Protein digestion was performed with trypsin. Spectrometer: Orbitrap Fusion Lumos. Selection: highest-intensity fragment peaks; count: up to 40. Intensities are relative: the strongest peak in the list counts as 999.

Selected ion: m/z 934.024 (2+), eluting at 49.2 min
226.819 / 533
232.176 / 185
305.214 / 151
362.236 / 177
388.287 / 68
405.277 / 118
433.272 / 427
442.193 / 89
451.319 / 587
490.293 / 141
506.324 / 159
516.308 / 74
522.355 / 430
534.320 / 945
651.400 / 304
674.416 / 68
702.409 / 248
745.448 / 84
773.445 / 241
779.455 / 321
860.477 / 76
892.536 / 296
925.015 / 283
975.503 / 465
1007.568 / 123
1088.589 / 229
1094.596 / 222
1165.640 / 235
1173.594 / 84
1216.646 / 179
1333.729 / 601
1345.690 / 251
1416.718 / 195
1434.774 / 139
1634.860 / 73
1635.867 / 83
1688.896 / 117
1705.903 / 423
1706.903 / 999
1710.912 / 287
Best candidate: [+304.2071]-GATPAASDIQEAK[+304.2071] (confidence 99%)
Mods: a TMTpro tag on the N-terminus and a TMTpro tag on K13
Elemental formula: C68[13C]14H137N17[15N]4O27
Calculated mass: 1866.0344 Da
Matched intensity: 72%
Bond coverage: 11 of 12
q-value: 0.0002
Assignments: 305.214 intact tag, 362.236 b1, 405.277 a2, 433.272 b2, 442.193 int(PAASD), 451.319 y1, 506.324 a3, 516.308 b3-18, 522.355 y2, 534.320 b3, 651.400 y3, 674.416 a5, 702.409 b5, 745.448 a6, 773.445 b6, 779.455 y4, 860.477 b7, 892.536 y5, 925.015 precursor-18(2+), 975.503 b8, 1007.568 y6, 1088.589 b9, 1094.596 y7, 1165.640 y8, 1216.646 b10, 1333.729 y10, 1345.690 b11, 1416.718 b12, 1434.774 y11